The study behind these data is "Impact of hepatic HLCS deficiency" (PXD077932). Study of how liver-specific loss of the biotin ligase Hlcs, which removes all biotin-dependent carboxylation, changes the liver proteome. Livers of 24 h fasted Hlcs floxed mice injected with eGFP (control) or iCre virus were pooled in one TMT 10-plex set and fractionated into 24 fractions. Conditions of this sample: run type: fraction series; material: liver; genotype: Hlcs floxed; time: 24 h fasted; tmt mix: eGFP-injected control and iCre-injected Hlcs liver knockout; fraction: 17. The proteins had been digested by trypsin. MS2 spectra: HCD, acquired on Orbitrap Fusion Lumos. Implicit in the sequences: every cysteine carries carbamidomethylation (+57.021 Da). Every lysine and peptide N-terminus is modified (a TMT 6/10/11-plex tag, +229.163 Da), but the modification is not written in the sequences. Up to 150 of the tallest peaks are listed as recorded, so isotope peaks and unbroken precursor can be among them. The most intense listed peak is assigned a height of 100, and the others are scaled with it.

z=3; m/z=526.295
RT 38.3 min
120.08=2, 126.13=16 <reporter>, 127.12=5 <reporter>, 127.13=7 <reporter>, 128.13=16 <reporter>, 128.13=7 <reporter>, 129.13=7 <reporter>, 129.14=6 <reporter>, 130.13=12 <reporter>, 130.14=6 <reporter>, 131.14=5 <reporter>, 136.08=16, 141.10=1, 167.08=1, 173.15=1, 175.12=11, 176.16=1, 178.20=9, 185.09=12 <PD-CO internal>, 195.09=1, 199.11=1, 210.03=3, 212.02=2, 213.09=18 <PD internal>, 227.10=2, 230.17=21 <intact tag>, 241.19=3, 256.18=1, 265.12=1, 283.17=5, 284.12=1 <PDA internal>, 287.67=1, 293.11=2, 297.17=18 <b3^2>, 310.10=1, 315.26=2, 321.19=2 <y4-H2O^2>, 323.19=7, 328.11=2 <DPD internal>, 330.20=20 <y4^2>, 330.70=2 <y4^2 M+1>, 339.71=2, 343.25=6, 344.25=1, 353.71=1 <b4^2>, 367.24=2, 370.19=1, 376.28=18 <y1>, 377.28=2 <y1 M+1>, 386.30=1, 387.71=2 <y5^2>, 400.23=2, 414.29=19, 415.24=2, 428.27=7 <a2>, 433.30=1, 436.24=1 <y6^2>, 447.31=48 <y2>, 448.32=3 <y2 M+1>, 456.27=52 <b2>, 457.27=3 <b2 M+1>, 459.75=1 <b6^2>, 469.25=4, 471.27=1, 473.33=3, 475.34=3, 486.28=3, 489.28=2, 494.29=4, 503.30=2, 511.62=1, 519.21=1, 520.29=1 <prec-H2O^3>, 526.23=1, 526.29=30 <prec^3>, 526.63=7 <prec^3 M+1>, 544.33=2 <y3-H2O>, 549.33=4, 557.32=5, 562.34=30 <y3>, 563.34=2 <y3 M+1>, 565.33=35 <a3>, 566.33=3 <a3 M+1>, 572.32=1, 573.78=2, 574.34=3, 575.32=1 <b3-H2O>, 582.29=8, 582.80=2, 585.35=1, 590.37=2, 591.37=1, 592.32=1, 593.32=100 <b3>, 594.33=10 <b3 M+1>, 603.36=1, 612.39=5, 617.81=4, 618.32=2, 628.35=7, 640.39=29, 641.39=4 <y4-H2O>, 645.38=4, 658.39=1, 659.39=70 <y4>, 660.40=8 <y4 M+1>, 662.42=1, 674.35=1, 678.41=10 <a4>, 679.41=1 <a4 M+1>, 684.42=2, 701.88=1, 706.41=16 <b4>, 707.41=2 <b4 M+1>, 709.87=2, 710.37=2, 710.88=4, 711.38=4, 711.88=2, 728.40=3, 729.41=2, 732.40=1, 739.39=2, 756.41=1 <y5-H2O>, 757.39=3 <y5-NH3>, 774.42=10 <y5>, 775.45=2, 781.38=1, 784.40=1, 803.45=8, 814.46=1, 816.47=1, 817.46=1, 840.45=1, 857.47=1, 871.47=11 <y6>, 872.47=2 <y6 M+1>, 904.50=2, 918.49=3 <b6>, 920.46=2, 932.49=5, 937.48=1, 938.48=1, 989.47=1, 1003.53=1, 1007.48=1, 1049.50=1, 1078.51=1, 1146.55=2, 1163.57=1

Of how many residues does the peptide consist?
It has 10 residues.

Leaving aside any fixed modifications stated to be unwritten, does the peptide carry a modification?
No, none.

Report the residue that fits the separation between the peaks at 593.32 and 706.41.
With a residue mass of 113.08, leucine or isoleucine (L/I) matches the gap of 113.09.

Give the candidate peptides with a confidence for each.
1. PEHIPDPDAK (0.99)